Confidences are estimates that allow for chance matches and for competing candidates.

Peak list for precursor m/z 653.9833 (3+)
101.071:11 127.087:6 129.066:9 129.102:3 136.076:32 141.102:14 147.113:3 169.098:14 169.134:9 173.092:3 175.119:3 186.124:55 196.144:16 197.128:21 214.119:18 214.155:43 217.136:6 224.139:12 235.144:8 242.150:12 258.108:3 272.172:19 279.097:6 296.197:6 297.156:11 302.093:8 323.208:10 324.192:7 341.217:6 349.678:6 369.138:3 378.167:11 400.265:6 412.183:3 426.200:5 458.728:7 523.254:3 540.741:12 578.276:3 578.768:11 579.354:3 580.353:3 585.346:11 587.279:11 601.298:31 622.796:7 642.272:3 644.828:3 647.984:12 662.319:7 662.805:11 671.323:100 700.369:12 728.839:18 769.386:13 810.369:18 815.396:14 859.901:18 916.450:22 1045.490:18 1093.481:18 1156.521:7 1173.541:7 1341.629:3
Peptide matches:
* QIVYDPAQETDDANKPR, confident
Modifications: none; Chemical formula: C83H130N24O31; Theoretical neutral mass: 1958.9334 Da; Protein: ABC transporter ATP-binding protein (BSQ49_01080, A0A3S6QM41); Residues: 271-287; Residues whose order the peaks leave open: Q1-I2, A13-N14
Peak assignments: 175.119 (y1), 272.172 (y2), 400.265 (y3), 585.346 (y5), 700.369 (y6), 815.396 (y7), 916.450 (y8), 458.728 (y8++), 1045.490 (y9), 523.254 (y9++), 1173.541 (y10), 587.279 (y10++), 622.796 (y11++), 1341.629 (y12), 671.323 (y12++), 728.839 (y13++), 810.369 (y14++), 859.901 (y15++), 242.150 (b2), 341.217 (b3), 1156.521 (y10-NH3), 578.276 (y10-H2O++), 578.768 (y10-NH3++), 662.319 (y12-H2O++), 662.805 (y12-NH3++), 224.139 (b2-H2O), 323.208 (b3-H2O), 324.192 (b3-NH3), 601.298 (b5-H2O), 769.386 (b7-H2O), 101.071 (a1), 214.155 (a2), 647.984 (parent-H2O+++), 141.102 (internal PA-CO), 169.098 (internal PA), 258.108 (internal QE), 279.097 (internal YD), 297.156 (internal PAQ), 378.167 (internal VYD), 412.183 (internal DPAQ), 426.200 (internal PAQE), 642.272 (internal PAQETD), 136.076 (imm(Y))

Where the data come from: Conditions of this sample: organism: Liquorilactobacillus hordei; strain: TMW 1.1822; material: whole culture cells; treatment: none (single culture); time: 10 hour; medium: water kefir medium. Proteolysis was carried out with trypsin. The peptide ions were fragmented by HCD; the mass spectrometer was Q Exactive HF.